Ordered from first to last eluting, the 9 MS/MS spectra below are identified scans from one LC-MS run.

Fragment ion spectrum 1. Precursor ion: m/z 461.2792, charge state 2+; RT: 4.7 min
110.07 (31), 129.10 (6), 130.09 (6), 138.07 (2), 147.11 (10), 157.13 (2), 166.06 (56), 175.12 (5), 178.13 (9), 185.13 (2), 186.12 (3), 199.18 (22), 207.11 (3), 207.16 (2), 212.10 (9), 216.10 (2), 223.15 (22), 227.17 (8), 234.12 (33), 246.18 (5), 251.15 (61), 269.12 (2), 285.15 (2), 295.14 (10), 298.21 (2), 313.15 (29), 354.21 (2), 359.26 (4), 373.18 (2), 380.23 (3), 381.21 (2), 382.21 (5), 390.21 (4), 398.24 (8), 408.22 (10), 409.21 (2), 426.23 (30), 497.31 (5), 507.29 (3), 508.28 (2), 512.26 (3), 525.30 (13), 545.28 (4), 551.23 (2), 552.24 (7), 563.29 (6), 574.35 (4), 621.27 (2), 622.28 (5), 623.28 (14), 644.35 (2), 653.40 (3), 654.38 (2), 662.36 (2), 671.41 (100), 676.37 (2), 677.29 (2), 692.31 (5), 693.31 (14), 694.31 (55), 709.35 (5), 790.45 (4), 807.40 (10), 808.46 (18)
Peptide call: IHPNTLVK
Certainty: very high, 99%
Calculated monoisotopic mass: 920.5444 Da
Bond coverage: 6 of 7
Annotation: 110.07 [Imm-H], 129.10 [y1-18], 130.09 [y1-17], 147.11 [y1], 223.15 [a2], 246.18 [y2], 251.15 [b2], 295.14 [PNT-18 internal], 313.15 [PNT internal], 359.26 [y3], 426.23 [PNTL internal], 525.30 [PNTLV internal], 545.28 [b5-18], 563.29 [b5], 574.35 [y5], 653.40 [y6-18], 654.38 [y6-17], 671.41 [y6], 676.37 [b6], 790.45 [y7-18], 808.46 [y7]

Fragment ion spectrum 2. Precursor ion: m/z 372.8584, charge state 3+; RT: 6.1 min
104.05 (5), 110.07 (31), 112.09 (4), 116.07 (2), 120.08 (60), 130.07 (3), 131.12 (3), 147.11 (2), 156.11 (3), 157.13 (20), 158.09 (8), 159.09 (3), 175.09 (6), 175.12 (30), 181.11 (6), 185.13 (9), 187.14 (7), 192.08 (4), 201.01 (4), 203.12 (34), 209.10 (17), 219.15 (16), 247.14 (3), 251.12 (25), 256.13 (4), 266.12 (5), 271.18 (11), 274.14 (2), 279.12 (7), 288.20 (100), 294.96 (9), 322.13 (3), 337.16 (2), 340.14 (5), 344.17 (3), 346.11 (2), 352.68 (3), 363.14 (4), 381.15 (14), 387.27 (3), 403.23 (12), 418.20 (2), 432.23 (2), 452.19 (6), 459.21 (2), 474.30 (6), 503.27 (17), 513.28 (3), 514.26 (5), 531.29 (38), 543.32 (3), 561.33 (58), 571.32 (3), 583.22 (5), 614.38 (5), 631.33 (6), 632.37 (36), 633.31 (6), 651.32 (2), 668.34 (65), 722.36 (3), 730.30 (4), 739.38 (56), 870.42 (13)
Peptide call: VFMAHQDLR
Certainty: very high, 99%
Calculated monoisotopic mass: 1115.5546 Da
Bond coverage: 7 of 8
Annotation: 104.05 [Imm-M], 110.07 [Imm-H], 112.09 [Imm-R-17], 120.08 [Imm-F], 158.09 [y1-17], 175.12 [y1], 181.11 [AH-28 internal], 209.10 [AH internal], 219.15 [a2], 247.14 [b2], 251.12 [FM-28 internal], 266.12 [HQ internal], 271.18 [y2-17], 279.12 [FM internal], 288.20 [y2], 337.16 [AHQ internal], 340.14 [MAH internal], 381.15 [HQD internal], 403.23 [y3], 452.19 [AHQD internal], 513.28 [y4-18], 514.26 [y4-17], 531.29 [y4], 651.32 [y5-17], 668.34 [y5], 722.36 [y6-17], 739.38 [y6], 870.42 [y7]

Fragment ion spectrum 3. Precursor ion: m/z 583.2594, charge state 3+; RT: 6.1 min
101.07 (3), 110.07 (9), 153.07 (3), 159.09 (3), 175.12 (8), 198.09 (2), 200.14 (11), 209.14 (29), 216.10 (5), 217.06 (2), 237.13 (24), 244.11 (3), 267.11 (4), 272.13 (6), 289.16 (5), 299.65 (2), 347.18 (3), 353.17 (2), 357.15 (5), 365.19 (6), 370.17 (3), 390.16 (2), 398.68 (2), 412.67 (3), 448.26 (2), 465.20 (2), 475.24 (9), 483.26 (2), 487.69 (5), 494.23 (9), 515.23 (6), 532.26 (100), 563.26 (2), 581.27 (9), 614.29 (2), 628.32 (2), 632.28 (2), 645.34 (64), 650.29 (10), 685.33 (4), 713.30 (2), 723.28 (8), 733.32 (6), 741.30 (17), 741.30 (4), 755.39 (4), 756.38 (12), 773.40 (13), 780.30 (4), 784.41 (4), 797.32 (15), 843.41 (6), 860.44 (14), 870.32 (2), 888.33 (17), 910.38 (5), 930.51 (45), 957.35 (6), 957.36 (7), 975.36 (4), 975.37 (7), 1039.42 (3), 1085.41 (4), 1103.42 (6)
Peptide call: NIHESC[Carbamidomethyl]M[Oxidation]SQIGWNR
Certainty: very high, 99%
Calculated monoisotopic mass: 1746.7566 Da
Bond coverage: 11 of 13
Annotation: 101.07 [Imm-Q], 110.07 [Imm-H], 159.09 [Imm-W], 175.12 [y1], 198.09 [SQ-18 internal], 200.14 [a2], 216.10 [SQ internal], 244.11 [GW internal], 267.11 [HE internal], 272.13 [y2-17], 289.16 [y2], 347.18 [b3-18], 365.19 [b3], 475.24 [y3], 494.23 [b4], 515.23 [y4-17], 532.26 [y4], 563.26 [b5-18], 581.27 [b5], 628.32 [y5-17], 645.34 [y5], 713.30 [a6], 723.28 [b6-18], 741.30 [b6], 756.38 [y6-17], 773.40 [y6], 843.41 [y7-17], 860.44 [y7], 870.32 [b7-18], 888.33 [b7], 957.36 [b8-18], 975.37 [b8], 1039.42 [b9-64], 1085.41 [b9-18], 1103.42 [b9]

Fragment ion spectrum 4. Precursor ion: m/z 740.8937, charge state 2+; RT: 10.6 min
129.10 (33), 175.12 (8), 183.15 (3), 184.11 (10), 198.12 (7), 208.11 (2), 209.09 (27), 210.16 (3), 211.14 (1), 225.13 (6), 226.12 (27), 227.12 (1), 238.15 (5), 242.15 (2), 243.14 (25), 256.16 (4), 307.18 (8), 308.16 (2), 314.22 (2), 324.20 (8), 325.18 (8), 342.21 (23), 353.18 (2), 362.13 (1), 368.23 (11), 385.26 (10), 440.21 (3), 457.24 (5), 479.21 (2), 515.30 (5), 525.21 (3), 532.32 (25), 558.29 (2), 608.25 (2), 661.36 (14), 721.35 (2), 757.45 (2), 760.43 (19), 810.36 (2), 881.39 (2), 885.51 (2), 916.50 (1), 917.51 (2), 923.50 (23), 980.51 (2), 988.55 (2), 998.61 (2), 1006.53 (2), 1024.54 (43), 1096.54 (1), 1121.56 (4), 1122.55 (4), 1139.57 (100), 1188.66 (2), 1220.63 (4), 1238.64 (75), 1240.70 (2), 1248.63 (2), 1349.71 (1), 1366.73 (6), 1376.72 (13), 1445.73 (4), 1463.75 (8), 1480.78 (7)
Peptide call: NKVDTYVEFPLR
Certainty: very high, 99%
Calculated monoisotopic mass: 1479.7722 Da
Bond coverage: 10 of 11
Annotation: 175.12 [y1], 183.15 [PL-28 internal], 211.14 [PL internal], 225.13 [b2-18], 226.12 [b2-17], 243.14 [b2], 314.22 [a3], 324.20 [b3-18], 325.18 [b3-17], 342.21 [b3], 368.23 [y3-17], 385.26 [y3], 440.21 [b4-17], 457.24 [b4], 479.21 [VDTY internal], 515.30 [y4-17], 532.32 [y4], 558.29 [b5], 661.36 [y5], 721.35 [b6], 760.43 [y6], 923.50 [y7], 1006.53 [y8-18], 1024.54 [y8], 1121.56 [y9-18], 1122.55 [y9-17], 1139.57 [y9], 1220.63 [y10-18], 1238.64 [y10], 1349.71 [y11-17], 1366.73 [y11], 1480.78 [precursor]

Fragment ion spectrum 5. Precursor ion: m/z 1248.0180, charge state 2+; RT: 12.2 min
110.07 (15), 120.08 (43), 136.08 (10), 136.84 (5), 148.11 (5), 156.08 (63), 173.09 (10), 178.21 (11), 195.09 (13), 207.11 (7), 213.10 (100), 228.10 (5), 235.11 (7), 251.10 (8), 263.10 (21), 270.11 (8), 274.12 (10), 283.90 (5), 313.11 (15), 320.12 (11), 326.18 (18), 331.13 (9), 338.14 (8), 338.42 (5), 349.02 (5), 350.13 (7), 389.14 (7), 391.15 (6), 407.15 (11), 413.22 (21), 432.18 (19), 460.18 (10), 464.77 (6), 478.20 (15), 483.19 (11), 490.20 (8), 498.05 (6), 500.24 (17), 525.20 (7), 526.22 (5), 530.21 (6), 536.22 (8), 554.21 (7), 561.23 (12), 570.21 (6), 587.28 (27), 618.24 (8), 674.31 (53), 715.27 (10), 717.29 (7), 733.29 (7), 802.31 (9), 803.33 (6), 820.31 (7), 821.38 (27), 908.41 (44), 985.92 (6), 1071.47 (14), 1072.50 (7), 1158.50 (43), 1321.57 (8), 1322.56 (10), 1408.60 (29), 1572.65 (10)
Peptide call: GSFDATGNSSYSYSYSFSSSSIGH
Certainty: very high, 99%
Calculated monoisotopic mass: 2494.0197 Da
Bond coverage: 15 of 23
Annotation: 110.07 [Imm-H], 120.08 [Imm-F], 136.08 [Imm-Y], 156.08 [y1], 173.09 [AT internal], 195.09 [y2-18], 207.11 [SF-28 internal], 213.10 [y2], 235.11 [SF internal], 251.10 [SY internal], 263.10 [FD internal], 274.12 [b3-18], 320.12 [SSY-18 internal], 326.18 [y3], 338.14 [SSY internal], 350.13 [SFD internal], 389.14 [b4-18], 407.15 [b4], 413.22 [y4], 460.18 [b5-18], 478.20 [b5], 500.24 [y5], 561.23 [b6-18], 587.28 [y6], 674.31 [y7], 820.31 [b9-17], 821.38 [y8], 908.41 [y9], 1071.47 [y10], 1158.50 [y11], 1321.57 [y12], 1408.60 [y13]

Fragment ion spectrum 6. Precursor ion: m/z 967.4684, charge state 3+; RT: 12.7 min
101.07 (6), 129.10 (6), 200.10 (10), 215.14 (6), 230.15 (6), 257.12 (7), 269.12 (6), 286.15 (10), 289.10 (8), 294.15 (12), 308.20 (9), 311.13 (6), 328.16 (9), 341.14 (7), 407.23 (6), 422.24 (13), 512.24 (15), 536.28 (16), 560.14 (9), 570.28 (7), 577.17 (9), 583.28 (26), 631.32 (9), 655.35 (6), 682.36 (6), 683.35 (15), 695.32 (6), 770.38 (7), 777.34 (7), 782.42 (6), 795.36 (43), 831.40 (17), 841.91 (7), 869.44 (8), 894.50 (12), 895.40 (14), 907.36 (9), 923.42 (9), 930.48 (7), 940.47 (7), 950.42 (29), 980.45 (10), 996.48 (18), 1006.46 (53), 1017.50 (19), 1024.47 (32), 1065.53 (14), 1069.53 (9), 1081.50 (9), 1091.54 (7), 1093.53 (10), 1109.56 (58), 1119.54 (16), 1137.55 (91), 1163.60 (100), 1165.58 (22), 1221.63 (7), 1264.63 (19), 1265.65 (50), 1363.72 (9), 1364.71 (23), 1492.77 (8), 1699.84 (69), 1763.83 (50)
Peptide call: ERPEAPDQTLPPLNNFSVAEC[Carbamidomethyl]QLM[Oxidation]K
Certainty: very high, 99%
Calculated monoisotopic mass: 2899.3844 Da
Bond coverage: 12 of 24
Annotation: 101.07 [Imm-Q], 129.10 [y1-18], 230.15 [y2-64], 269.12 [b2-17], 286.15 [b2], 294.15 [y2], 308.20 [LPP internal], 341.14 [PDQ internal], 407.23 [y3], 422.24 [PPLN internal], 512.24 [b4], 536.28 [PPLNN internal], 583.28 [b5], 631.32 [y5-64], 683.35 [PPLNNF internal], 695.32 [y5], 777.34 [b7-18], 795.36 [b7], 831.40 [y7-64], 895.40 [y7], 923.42 [b8], 996.48 [a9], 1006.46 [b9-18], 1017.50 [y9-64], 1024.47 [b9], 1081.50 [y9], 1109.56 [a10], 1119.54 [b10-18], 1137.55 [b10], 1699.84 [y15-64], 1763.83 [y15]

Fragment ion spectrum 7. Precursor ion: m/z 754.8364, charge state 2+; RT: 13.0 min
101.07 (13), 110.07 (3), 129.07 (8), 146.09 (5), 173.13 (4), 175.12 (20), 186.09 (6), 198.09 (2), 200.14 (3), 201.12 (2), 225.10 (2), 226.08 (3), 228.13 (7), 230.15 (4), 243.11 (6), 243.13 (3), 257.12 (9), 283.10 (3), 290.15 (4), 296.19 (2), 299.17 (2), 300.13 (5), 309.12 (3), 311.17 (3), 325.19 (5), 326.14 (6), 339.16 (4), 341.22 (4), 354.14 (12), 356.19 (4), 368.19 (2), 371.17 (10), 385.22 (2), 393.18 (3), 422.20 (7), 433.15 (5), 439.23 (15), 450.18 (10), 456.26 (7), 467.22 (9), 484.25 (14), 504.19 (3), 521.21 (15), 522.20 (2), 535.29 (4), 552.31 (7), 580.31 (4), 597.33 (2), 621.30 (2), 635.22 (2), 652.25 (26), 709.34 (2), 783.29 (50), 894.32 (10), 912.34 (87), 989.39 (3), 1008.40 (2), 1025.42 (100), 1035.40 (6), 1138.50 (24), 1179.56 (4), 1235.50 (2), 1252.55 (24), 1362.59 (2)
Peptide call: AGQNLLEMMAC[Carbamidomethyl]DR
Certainty: very high, 99%
Calculated monoisotopic mass: 1507.6582 Da
Bond coverage: 11 of 12
Annotation: 101.07 [a2], 129.07 [b2], 175.12 [y1], 186.09 [GQ internal], 200.14 [NL-28 internal], 228.13 [NL internal], 243.11 [QN internal], 243.13 [LE internal], 257.12 [b3], 290.15 [y2], 300.13 [GQN internal], 341.22 [NLL internal], 354.14 [b4-17], 371.17 [b4], 433.15 [y3-17], 450.18 [y3], 456.26 [a5], 467.22 [b5-17], 484.25 [b5], 504.19 [y4-17], 521.21 [y4], 580.31 [b6-17], 597.33 [b6], 635.22 [y5-17], 652.25 [y5], 709.34 [b7-17], 783.29 [y6], 894.32 [y7-18], 912.34 [y7], 1008.40 [y8-17], 1025.42 [y8], 1138.50 [y9], 1252.55 [y10], 1362.59 [y11-18]

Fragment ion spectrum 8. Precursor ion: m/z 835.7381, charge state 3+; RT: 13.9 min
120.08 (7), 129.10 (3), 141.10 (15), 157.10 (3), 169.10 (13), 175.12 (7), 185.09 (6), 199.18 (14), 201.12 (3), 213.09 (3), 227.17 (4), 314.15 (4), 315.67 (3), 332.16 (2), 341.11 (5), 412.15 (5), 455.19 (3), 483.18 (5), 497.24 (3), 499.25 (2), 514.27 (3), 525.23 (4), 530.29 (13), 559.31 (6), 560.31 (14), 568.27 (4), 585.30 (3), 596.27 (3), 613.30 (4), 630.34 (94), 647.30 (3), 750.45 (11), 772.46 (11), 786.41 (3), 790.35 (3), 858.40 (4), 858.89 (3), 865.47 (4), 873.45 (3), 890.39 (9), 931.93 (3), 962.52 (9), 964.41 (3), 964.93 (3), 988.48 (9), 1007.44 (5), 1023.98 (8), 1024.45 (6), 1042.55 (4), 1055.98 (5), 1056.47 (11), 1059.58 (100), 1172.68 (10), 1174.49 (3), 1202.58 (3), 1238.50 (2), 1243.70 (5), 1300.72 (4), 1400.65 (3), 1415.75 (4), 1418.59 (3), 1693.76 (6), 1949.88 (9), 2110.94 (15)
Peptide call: LLPAPSFSLDDM[Oxidation]DVDKDPGGMLR
Certainty: high, 90%
Calculated monoisotopic mass: 2504.1927 Da
Bond coverage: 10 of 22
Annotation: 120.08 [Imm-F], 175.12 [y1], 199.18 [a2], 227.17 [b2], 314.15 [PSF-18 internal], 315.67 [y6^2], 332.16 [PSF internal], 613.30 [y6-17], 630.34 [y6], 647.30 [PSFSLD internal], 790.35 [y14^2], 873.45 [y8], 890.39 [y16^2], 988.48 [y9], 1007.44 [y18^2], 1023.98 [y19-64^2], 1055.98 [y19^2], 1056.47 [y19^2 iso1], 1202.58 [y11], 1400.65 [b13-18], 1949.88 [y18-64], 2110.94 [y19]

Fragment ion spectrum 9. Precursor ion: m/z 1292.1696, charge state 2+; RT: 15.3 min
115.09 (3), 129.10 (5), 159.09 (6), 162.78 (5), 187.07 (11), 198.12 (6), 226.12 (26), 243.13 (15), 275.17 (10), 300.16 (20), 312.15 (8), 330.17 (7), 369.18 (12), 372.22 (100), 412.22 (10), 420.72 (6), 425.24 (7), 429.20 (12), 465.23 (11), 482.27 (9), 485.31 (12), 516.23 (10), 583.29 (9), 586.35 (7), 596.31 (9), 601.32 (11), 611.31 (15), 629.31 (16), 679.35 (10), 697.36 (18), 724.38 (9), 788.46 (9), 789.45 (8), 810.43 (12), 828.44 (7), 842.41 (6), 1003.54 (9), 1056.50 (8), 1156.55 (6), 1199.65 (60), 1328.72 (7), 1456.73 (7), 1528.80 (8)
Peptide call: GELESILWQAEQPVSQTTTLPQK
Certainty: very high, 99%
Calculated monoisotopic mass: 2582.3228 Da
Bond coverage: 12 of 22
Annotation: 129.10 [y1-18], 159.09 [Imm-W], 187.07 [b2], 198.12 [QP-28 internal], 226.12 [QP internal], 243.13 [EL internal], 275.17 [y2], 300.16 [b3], 312.15 [LES-18 internal], 330.17 [LES internal], 372.22 [y3], 412.22 [QPVS internal], 429.20 [b4], 485.31 [y4], 516.23 [b5], 586.35 [y5], 601.32 [a6], 611.31 [b6-18], 629.31 [b6], 724.38 [b7-18], 828.44 [y15^2], 1003.54 [y9], 1199.65 [y11]

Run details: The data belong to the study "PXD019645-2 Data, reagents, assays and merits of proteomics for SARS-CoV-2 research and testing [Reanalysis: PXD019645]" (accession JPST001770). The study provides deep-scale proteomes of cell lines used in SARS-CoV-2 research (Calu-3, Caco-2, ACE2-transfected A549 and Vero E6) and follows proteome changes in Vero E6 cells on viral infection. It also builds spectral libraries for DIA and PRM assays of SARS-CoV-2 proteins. Proteolytic enzyme: trypsin. The experiment used Orbitrap Fusion Lumos as its mass spectrometer.